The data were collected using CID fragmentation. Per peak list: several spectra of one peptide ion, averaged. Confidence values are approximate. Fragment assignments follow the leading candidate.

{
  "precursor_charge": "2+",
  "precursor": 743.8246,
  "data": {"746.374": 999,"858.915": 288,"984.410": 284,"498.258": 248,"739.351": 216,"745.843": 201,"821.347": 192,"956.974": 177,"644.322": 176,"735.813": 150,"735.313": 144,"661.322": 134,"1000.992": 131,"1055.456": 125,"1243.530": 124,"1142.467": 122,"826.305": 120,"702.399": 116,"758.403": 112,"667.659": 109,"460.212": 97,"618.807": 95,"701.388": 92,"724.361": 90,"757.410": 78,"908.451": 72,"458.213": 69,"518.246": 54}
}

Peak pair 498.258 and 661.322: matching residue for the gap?
The residue matching the gap of 163.064 is tyrosine (Y), residue mass 163.063.

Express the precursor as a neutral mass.
Multiplying (m/z − 1.00728) by 2 gives a neutral mass of 1485.635 Da.

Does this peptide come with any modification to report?
The answer is yes: carbamidomethylation on C7.

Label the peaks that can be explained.
498.258 [y4]; 661.322 [y5]; 821.347 [y6]; 984.410 [y7]; 1055.456 [y8]; 1142.467 [y9]; 1243.530 [y10]; 826.305 [b7]; 735.313 [parent-NH3++]; 735.813 [parent-NH3++ M+1]

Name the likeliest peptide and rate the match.
GWTSAYC[Carbamidomethyl]YPEPR [0.99]

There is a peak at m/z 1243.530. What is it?
m/z 1243.530 is y10: the last 10 residues (TSAYCYPEPR), charge 1+.

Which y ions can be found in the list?
y4, y5, y6, y7, y8, y9 and y10.